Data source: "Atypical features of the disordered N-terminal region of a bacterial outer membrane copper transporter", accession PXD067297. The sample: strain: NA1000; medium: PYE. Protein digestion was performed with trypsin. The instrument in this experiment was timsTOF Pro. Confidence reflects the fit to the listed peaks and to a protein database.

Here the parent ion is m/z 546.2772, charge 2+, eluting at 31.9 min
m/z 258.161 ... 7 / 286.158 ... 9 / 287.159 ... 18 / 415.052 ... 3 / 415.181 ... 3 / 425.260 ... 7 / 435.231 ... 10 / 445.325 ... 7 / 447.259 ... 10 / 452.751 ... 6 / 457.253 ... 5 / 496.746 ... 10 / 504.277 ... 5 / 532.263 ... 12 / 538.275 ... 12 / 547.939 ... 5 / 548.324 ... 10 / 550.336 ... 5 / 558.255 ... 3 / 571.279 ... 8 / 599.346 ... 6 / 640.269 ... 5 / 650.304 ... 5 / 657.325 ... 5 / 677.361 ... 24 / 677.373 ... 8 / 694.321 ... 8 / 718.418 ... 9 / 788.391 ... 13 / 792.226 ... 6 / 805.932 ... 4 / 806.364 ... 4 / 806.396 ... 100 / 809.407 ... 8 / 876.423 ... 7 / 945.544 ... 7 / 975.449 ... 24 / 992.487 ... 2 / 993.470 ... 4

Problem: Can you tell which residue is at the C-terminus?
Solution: The residue is arginine (R).

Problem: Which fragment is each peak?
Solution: 435.231 y3 +YPR, 548.324 y4 +L, 677.361 y5 +E, 806.396 y6 +E, 992.487 y7 +W, 496.746 y7^2, 286.158 b2 +VW, 657.325 b5 +EEL, 788.391 y6-H2O, 975.449 y7-NH3, 258.161 a2, 558.255 internal WEEL

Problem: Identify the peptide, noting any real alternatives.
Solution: {"VWEELYPR": "high, 99%"}

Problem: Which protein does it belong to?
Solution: Bifunctional protein PutA (putA, A0A0H3C5Q1), residues 253 to 260.